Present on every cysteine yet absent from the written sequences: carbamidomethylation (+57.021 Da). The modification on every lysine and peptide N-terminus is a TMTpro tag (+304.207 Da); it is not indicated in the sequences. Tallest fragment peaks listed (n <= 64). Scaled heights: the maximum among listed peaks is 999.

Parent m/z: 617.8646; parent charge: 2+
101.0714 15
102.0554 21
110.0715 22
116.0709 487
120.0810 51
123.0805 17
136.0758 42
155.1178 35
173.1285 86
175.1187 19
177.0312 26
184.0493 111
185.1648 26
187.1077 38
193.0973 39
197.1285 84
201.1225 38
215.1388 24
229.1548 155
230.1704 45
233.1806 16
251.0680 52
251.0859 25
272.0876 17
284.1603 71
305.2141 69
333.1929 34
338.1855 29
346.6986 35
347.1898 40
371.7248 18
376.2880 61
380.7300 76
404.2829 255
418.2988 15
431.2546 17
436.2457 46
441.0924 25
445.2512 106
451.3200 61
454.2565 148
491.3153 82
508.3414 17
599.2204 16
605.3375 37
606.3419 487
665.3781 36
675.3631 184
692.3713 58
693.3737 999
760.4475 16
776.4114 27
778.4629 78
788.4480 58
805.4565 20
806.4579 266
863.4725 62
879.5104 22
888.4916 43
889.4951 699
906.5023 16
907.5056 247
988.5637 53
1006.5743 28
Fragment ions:
y1	116.0709
int. SI-CO	173.1285
int. IT-H2O	197.1285
int. SI	201.1225
int. IT	215.1388
y2	229.1548
tag ion	305.2141
a1	376.2880
b1	404.2829
b2	491.3153
b3	606.3419
a4	665.3781
b4-H2O	675.3631
b4	693.3737
a5	778.4629
b5-H2O	788.4480
b5	806.4579
a6	879.5104
b6-H2O	889.4951
b6	907.5056
b7-H2O	988.5637
b7	1006.5743
Best match: VSDSITVLP [99%]
Modified residues: only the fixed ones; Elemental formula: C49[13C]7H96N10[15N]2O18; Precursor mass error: +0.4 ppm; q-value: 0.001; Protein match: Protein CutA (CUTA, O60888); Location: 171-179; Taxon: Homo sapiens; Neutral mass: 1233.715 Da; Termini: one end was not made by the enzyme; Order taken from the database: none

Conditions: Sampled organism(s): Homo sapiens. Conditions of this sample: strain: PC3; fraction: 7. Protein digestion was performed with trypsin. The spectra come from Q Exactive, and fragmentation was by HCD.